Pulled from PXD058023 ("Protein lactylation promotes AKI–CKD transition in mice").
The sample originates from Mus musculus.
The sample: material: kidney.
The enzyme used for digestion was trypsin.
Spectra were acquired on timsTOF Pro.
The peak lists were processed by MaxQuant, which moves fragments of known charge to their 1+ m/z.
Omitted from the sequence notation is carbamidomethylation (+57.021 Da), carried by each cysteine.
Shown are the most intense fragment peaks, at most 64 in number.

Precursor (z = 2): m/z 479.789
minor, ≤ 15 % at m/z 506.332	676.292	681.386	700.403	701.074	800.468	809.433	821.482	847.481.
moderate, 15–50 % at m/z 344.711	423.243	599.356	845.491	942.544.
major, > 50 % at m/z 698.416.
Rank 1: LDRK[hydroxyisobutyryl]VNK
Probability correct: 0.85
Mods: hydroxyisobutyrylation on K4
Elemental formula: C41H75N13O13
Theoretical neutral mass: 957.5607 Da
Intensity explained: 61%
Backbone bonds with an ion: 3 of 6
From protein: Polycomb complex protein BMI-1 (Bmi1, P25916)
Protein's organism: Mus musculus
Measured neutral mass: 957.563 Da
Order not fixed by the main ion series: D2-K4, N6-K7
Peak annotations: 423.243 y6(2+), 599.356 b4, 681.386 b5-17, 698.416 b5, 845.491 y6